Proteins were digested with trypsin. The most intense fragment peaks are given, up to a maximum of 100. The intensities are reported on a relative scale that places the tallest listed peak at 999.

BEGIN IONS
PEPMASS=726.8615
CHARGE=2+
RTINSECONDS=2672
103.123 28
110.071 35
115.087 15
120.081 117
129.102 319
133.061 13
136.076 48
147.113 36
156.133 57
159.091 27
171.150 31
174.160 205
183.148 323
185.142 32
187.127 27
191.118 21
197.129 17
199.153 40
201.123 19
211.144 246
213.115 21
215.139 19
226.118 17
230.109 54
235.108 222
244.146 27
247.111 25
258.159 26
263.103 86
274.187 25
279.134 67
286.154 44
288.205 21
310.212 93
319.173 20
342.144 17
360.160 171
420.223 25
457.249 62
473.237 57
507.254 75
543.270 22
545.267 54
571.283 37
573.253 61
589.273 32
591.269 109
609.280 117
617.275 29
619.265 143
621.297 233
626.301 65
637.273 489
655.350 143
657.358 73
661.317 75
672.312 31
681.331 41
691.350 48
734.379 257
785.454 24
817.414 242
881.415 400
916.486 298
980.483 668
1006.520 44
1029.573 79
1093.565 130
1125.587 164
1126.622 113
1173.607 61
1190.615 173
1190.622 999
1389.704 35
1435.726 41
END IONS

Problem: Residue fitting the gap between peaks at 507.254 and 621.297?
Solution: A residue mass of 114.043, that of asparagine (N), matches the observed gap of 114.043.

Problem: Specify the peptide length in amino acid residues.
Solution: Its length is 13 residues.

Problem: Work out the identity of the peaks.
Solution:
immonium F 120.081
internal PI-CO 183.148
internal PI 211.144
a2 235.108
internal VM[Oxidation] 247.111
b2 263.103
internal PIV 310.212
y3 319.173
b3-H2O 342.144
b3 360.160
y4 420.223
internal PIVM[Oxidation] 457.249
b4 473.237
y5 507.254
y6 621.297
b6-CH4SO 655.350
y7 734.379
y8-CH4SO 817.414
y8 881.415
y9-CH4SO 916.486
y9 980.483
y10-CH4SO 1029.573
y10 1093.565
y11-CH4SO 1126.622
y11-NH3 1173.607
y11 1190.622

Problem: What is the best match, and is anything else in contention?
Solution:
1. DFPIVM[Oxidation]LNSTGSR (secure)

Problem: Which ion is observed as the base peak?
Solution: It is y11 at m/z 1190.622: the last 11 residues (PIVMLNSTGSR), charge 1+.

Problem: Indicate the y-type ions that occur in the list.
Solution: y3, y4, y5, y6, y7, y8, y9, y10 and y11.

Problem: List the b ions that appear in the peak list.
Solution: b2, b3 and b4.